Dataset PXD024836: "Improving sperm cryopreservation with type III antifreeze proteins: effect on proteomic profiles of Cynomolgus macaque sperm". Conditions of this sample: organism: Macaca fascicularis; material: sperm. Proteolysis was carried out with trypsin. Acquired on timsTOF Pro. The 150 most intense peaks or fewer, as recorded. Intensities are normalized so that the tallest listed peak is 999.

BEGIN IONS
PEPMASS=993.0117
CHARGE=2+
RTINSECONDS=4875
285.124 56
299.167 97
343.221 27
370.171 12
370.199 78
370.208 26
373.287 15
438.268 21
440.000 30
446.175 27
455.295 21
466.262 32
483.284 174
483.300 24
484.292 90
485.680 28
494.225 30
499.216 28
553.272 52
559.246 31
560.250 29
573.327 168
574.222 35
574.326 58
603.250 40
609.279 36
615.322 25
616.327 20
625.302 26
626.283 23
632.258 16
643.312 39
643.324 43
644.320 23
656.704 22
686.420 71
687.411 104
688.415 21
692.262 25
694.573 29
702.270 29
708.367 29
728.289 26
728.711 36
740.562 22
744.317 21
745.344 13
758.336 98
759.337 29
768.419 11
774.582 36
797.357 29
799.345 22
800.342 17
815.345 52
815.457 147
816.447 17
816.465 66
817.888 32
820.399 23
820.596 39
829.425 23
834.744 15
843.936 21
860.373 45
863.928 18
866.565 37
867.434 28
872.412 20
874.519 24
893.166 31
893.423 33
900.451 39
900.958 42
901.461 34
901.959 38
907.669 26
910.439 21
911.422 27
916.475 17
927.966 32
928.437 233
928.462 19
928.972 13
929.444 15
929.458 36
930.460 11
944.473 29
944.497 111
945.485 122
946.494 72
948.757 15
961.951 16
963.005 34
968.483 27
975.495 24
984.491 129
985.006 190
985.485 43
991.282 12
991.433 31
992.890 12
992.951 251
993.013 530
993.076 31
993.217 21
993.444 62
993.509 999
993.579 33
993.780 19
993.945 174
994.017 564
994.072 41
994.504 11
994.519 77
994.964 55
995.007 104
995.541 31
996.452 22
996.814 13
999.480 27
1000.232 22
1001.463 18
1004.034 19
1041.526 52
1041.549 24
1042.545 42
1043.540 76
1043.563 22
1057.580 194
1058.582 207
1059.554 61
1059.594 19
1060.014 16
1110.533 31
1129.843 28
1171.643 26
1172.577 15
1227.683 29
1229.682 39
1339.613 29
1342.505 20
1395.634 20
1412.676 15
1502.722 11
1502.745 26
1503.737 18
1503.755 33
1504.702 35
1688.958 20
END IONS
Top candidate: ALNALC(cam)DGLIEELNQALK
Conf.: near certain, 99%
Molecular formula: C85H145N23O29S; Monoisotopic mass: 1984.0299 Da; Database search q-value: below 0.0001; Order not fixed by the main ion series: A1-N3, G8-L9, N14-K18
Fragment ions: y(5) (573.327); y(6) +L (686.420); y(7) +E (815.457); y(8) +E (944.497); y(9) +I (1057.580); y(11) +GL (1227.683); y(13) +C(cam)D (1502.745); y(15) 2+ +AL (843.936); b(3) +ALN (299.167); b(4) +A (370.208); b(5) +L (483.300); b(6) +C(cam) (643.324); b(7) +D (758.336); b(9) +GL (928.437); b(10) +I (1041.549); b(13) +EEL (1412.676); b(5)-NH3 (466.262); b(6)-H2O (625.302); b(6)-NH3 (626.283); b(8)-H2O (797.357); b(9)-H2O (910.439); b(9)-NH3 (911.422); a(5) (455.295); a(6) (615.322); a(9) (900.451); precursor-NH3 2+ (984.491); precursor 2+ (993.013); y(5) isotope (574.326); a(6) isotope (616.327); b(7) isotope (759.337); y(7) isotope (816.465); a(9) isotope (901.461); b(9) isotope (929.444); y(9) isotope (1058.582); y(9) 2nd isotope (1059.594); y(13) isotope (1503.737); y(13) isotope (1503.755)